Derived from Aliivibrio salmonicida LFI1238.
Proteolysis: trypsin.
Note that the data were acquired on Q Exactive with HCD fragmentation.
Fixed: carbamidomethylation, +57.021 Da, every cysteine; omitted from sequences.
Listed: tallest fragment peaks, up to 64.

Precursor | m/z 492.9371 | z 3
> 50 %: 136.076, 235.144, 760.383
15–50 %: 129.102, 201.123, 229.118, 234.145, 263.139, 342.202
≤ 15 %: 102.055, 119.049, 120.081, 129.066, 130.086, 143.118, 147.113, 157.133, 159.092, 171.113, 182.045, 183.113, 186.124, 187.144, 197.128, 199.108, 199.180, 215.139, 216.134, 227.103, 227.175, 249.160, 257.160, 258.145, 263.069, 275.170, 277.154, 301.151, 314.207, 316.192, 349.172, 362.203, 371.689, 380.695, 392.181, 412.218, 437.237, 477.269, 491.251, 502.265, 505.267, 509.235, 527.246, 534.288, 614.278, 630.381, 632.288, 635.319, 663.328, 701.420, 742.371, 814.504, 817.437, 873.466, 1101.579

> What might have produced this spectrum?
VYLDILPEGKDSK - 0.99

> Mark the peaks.
147.113: y1; 234.145: y2; 349.172: y3; 477.269: y4; 534.288: y5; 663.328: y6; 760.383: y7; 380.695: y7^2; 873.466: y8; 437.237: y8^2; 1101.579: y10; 263.139: b2; 491.251: b4; 129.102: y1-18; 130.086: y1-17; 216.134: y2-18; 742.371: y7-18; 371.689: y7-18^2; 235.144: a2; 186.124: internal-GK; 199.108: internal-PE-28; 199.180: internal-IL-28; 201.123: internal-LD-28; 227.103: internal-PE; 227.175: internal-IL; 229.118: internal-LD; 249.160: internal-YL-28; 277.154: internal-YL; 301.151: internal-GKD; 342.202: internal-LDI; 392.181: internal-YLD; 412.218: internal-PEGK; 505.267: internal-YLDI; 527.246: internal-PEGKD; 614.278: internal-PEGKDS; 102.055: imm E; 136.076: imm Y